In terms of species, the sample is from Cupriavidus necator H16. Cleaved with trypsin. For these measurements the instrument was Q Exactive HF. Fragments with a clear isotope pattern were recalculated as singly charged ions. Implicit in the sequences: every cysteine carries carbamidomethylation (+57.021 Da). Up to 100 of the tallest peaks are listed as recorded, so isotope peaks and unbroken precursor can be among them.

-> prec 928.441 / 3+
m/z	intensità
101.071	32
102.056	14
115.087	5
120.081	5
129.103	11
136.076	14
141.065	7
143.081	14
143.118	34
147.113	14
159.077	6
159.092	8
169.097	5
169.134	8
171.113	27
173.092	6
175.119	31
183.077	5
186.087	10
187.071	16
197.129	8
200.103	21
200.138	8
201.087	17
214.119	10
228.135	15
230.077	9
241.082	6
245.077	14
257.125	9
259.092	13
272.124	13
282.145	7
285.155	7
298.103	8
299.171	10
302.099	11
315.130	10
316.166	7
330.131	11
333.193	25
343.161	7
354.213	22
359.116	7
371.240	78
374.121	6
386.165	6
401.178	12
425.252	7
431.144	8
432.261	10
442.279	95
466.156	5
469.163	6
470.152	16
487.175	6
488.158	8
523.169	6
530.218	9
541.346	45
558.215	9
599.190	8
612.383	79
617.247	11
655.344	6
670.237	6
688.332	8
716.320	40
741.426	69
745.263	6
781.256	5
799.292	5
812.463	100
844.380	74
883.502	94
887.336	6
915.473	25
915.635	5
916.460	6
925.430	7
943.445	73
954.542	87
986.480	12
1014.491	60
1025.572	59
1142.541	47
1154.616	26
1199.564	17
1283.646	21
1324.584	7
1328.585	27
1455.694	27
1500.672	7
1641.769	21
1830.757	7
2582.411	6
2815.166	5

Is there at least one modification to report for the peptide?
Nope.

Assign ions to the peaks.
y1: 175.12
y3: 371.24
y4: 442.28
y5: 541.35
y6: 612.38
y7: 741.43
y8: 812.46
y9: 883.50
y10: 954.54
y11: 1025.57
y12: 1154.62
y13: 1283.65
y15: 1455.69
y17: 1641.77
b3: 401.18
b4: 530.22
b5: 617.25
b6: 716.32
b7: 844.38
b8: 943.45
b9: 1014.49
b10: 1142.54
b11: 1199.56
b14: 1500.67
y3-NH3: 354.21
y4-NH3: 425.25
b8-H2O: 925.43
a1: 102.06
int AA-CO: 115.09
int AA: 143.08
int VA-CO: 143.12
int GE-CO: 159.08
int AP: 169.10
int PV-CO: 169.13
int VA: 171.11
int EA-CO: 173.09
int EA-H2O: 183.08
int QG: 186.09
int GE: 187.07
int PV: 197.13
int AQ: 200.10
int VQ-CO: 200.14
int EA: 201.09
int AAA: 214.12
int VQ: 228.14
int EE-H2O: 241.08
int DE: 245.08
int AQG: 257.13
int EE: 259.09
int EAA: 272.12
int AAAA: 285.16
int QVA: 299.17
int EGD: 302.10
int QGE: 315.13
int EEA: 330.13
int EAAA: 343.16
int DEE: 374.12
int AQGE: 386.17
int EGDE: 431.14
immonium Q: 101.07

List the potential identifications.
ERDESVQVAQGEGDEEAAAAEAVAPVR
Probability: 99%